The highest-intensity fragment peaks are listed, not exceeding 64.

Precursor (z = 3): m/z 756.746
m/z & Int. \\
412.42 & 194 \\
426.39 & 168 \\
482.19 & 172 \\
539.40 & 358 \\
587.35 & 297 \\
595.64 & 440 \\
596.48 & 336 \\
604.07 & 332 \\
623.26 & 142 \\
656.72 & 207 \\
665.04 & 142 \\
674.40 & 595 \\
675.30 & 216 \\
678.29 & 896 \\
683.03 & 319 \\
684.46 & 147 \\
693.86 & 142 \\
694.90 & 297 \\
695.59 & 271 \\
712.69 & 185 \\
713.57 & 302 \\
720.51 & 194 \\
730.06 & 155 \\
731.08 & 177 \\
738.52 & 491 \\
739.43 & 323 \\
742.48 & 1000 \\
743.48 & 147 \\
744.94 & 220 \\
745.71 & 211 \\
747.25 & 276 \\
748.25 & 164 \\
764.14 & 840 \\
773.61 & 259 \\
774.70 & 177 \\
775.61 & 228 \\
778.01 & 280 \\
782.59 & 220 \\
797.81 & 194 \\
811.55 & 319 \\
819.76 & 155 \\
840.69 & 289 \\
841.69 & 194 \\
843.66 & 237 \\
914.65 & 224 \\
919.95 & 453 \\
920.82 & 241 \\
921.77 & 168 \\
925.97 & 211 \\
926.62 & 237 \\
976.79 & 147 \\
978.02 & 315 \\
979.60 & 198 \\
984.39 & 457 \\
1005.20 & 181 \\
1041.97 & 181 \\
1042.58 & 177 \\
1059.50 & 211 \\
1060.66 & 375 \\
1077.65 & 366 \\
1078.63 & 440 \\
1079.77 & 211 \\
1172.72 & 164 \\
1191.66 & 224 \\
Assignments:
* 742.48 = y6
* 914.65 = y8 +AT
* 1077.65 = y9 +Y
* 412.42 = b4
* 811.55 = b8
* 979.60 = b10 +PA
* 1078.63 = b11 +V
* 1191.66 = b12 +L
* 678.29 = b13(2+) +Y
* 713.57 = b14(2+) +A
* 764.14 = b15(2+) +T
* 926.62 = b18(2+) +PEV
* 843.66 = y7 or y15(2+)
* 743.48 = y6 13C
* 1079.77 = b11 13C
Sequence: VAIQGNLDPAVLYATPEVIER
Confidence in the match: 0.90
Lower-ranked matches: n/a
Modifications: none | Elemental formula: C102H166N26O32 | Theoretical neutral mass: 2267.2161 Da | Bonds covered: 9 of 20

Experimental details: The protein sample was treated with trypsin for digestion. MS2 resolution: low (0.5 m/z tolerance).